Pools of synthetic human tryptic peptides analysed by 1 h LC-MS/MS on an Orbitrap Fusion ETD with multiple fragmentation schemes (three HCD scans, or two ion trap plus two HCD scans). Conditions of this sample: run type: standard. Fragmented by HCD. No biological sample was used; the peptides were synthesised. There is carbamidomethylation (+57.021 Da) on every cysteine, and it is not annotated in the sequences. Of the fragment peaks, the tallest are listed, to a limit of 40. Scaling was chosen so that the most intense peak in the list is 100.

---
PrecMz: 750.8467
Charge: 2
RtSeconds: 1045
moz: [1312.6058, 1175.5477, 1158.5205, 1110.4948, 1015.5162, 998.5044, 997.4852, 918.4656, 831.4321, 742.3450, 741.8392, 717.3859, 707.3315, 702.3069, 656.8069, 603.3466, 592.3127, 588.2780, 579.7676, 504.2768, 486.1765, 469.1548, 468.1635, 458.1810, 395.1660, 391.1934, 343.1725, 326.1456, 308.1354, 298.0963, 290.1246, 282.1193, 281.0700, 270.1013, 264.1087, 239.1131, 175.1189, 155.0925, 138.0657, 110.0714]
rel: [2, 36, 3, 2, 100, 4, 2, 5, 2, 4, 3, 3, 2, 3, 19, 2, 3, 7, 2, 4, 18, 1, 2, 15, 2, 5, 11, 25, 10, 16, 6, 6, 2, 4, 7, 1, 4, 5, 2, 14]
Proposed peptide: STHCPSNNVISER, confident, 99%
Modified residues: only the fixed ones; Elemental formula: C59H97N21O23S; Calculated mass: 1499.6787 Da; Bond coverage: 11 of 12; Precursor neutral mass: 1499.679 Da
Peaks accounted for: 110.0714 H immonium; 175.1189 y1; 239.1131 internal TH; 270.1013 internal HC-CO; 298.0963 internal HC; 308.1354 b3-H2O; 326.1456 b3; 391.1934 y3; 458.1810 a4; 468.1635 b4-H2O; 486.1765 b4; 504.2768 y4; 579.7676 y10-NH3^2; 588.2780 y10^2; 603.3466 y5; 656.8069 y11^2; 707.3315 y12^2; 717.3859 y6; 741.8392 p-H2O^2; 742.3450 p-H2O^2+i; 831.4321 y7; 918.4656 y8; 1015.5162 y9; 1110.4948 b10; 1158.5205 y10-NH3; 1175.5477 y10; 1312.6058 y11